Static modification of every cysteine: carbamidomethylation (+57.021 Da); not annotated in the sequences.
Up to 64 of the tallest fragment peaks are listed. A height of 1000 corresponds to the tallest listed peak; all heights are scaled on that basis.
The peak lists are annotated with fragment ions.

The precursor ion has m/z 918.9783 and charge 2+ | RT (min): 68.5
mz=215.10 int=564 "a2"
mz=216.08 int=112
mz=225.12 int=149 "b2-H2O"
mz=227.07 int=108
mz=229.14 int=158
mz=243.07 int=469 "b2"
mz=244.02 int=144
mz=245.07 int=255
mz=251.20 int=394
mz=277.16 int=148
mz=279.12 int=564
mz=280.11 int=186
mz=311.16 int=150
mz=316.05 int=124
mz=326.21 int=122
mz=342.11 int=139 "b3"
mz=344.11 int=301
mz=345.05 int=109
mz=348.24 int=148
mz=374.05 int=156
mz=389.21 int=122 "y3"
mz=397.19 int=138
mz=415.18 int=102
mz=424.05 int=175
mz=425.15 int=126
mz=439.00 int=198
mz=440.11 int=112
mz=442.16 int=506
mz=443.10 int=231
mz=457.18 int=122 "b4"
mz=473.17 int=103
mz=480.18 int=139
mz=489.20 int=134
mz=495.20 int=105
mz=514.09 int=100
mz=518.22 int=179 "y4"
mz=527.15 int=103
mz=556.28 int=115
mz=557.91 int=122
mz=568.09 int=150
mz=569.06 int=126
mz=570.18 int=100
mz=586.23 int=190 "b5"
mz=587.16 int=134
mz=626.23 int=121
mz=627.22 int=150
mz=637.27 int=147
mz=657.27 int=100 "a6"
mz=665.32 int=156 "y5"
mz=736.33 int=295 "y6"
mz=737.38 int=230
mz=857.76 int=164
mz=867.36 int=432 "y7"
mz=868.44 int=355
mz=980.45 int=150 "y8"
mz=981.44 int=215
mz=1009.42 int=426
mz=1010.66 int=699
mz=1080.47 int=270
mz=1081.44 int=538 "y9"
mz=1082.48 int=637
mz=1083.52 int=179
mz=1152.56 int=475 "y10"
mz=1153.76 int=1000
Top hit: ELVDEVATLMAFEITR - near certain
Monoisotopic mass: 1835.9339 Da
Cleavages seen: 12 of 15
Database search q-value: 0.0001
Precursor neutral mass: 1835.942 Da
Order taken from the database: E1-L2, I14-R16

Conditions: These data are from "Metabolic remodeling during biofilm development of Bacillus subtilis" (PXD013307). The sample was prepared from Bacillus subtilis subsp. subtilis NCIB 3610 = ATCC 6051 = DSM 10. Conditions of this sample: strain: NCIB 3610; material: pellicle biofilm cells; time: 32 h. The protease here was trypsin. Tandem mass spectra were obtained by HCD. Fragment tolerance: 0.5 m/z.